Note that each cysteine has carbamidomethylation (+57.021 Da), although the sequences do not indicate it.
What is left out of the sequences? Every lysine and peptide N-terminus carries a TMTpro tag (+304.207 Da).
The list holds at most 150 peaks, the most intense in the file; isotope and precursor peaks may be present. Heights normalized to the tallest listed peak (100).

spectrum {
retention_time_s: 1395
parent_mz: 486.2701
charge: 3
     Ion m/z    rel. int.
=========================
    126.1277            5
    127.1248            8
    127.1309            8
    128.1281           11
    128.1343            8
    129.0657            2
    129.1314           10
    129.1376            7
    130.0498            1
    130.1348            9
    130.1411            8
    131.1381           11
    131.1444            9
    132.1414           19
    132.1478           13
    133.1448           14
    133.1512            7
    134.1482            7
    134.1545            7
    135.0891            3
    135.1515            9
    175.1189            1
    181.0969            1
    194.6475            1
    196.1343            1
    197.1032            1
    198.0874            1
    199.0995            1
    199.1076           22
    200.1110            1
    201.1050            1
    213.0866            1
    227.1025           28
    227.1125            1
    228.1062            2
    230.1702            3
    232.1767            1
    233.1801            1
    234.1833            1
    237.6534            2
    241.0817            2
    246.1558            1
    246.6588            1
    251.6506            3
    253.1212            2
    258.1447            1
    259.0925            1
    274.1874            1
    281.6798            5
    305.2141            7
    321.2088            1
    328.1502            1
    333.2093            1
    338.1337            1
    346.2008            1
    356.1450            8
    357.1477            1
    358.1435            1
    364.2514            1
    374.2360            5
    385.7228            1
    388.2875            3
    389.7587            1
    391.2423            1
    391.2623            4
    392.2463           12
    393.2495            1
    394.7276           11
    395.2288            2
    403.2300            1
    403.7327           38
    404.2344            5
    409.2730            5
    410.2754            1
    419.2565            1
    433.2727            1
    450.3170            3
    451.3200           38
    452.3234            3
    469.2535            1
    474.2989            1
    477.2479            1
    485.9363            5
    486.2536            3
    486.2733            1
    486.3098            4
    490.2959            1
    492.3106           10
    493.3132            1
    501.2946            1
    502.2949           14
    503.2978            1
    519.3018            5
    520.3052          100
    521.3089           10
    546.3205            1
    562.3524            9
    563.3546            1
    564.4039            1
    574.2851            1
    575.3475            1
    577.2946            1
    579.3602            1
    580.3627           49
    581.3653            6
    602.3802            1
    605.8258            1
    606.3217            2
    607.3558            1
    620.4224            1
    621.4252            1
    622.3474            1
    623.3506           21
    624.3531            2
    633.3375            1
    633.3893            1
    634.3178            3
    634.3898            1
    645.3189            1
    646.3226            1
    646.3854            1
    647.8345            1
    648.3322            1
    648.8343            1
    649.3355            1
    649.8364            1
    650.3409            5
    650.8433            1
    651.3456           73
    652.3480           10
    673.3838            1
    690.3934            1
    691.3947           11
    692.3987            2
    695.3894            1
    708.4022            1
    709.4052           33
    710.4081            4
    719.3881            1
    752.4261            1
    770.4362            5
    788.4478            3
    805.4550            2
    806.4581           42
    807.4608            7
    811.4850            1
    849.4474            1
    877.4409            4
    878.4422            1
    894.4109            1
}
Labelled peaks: 126.1277 -> reporter; 127.1248 -> reporter; 127.1309 -> reporter; 128.1281 -> reporter; 128.1343 -> reporter; 129.1314 -> reporter; 129.1376 -> reporter; 130.1348 -> reporter; 130.1411 -> reporter; 131.1381 -> reporter; 131.1444 -> reporter; 132.1414 -> reporter; 132.1478 -> reporter; 133.1448 -> reporter; 133.1512 -> reporter; 134.1482 -> reporter; 134.1545 -> reporter; 135.1515 -> reporter; 199.1076 -> int(PE-CO); 200.1110 -> int(PE-CO) iso1; 227.1025 -> int(PE); 228.1062 -> int(PE) iso1; 241.0817 -> int(EE-H2O); 259.0925 -> int(EE); 281.6798 -> y2-H2O++; 305.2141 -> tag ion; 338.1337 -> int(PEE-H2O); 346.2008 -> y3-H2O++; 356.1450 -> int(PEE); 357.1477 -> int(PEE) iso1; 358.1435 -> int(MPE); 364.2514 -> a1; 392.2463 -> b1; 393.2495 -> b1 iso1; 394.7276 -> y4-H2O++; 395.2288 -> y4-H2O++ iso1; 403.7327 -> y4++; 404.2344 -> y4++ iso1; 451.3200 -> y1; 452.3234 -> y1 iso1; 469.2535 -> y5++; 486.2733 -> parent+++; 492.3106 -> a2; 493.3132 -> a2 iso1; 502.2949 -> b2-H2O; 503.2978 -> b2-H2O iso1; 520.3052 -> b2; 521.3089 -> b2 iso1; 562.3524 -> y2-H2O; 563.3546 -> y2-H2O iso1; 580.3627 -> y2; 581.3653 -> y2 iso1; 623.3506 -> a3; 624.3531 -> a3 iso1; 633.3375 -> b3-H2O; 634.3178 -> b3-NH3; 651.3456 -> b3; 652.3480 -> b3 iso1; 691.3947 -> y3-H2O; 692.3987 -> y3-H2O iso1; 709.4052 -> y3; 710.4081 -> y3 iso1; 788.4478 -> y4-H2O; 806.4581 -> y4; 807.4608 -> y4 iso1; 849.4474 -> a5; 877.4409 -> b5; 878.4422 -> b5 iso1
Candidate sequences: {"SQMPEEK": "99%"}
Modifications: only the fixed ones; Monoisotopic mass: 1455.7889 Da; Error: -0.3 ppm; Matched intensity: 87%; Taxon: Mus musculus; Precursor neutral mass: 1455.788 Da

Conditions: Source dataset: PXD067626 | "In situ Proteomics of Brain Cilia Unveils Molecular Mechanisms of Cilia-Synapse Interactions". Organism of origin: Mus musculus. Recorded for this sample: extract: streptavidin-enriched biotinylated proteins; fraction: fraction 4. Digestion was done with trypsin. Which fragmentation method? HCD.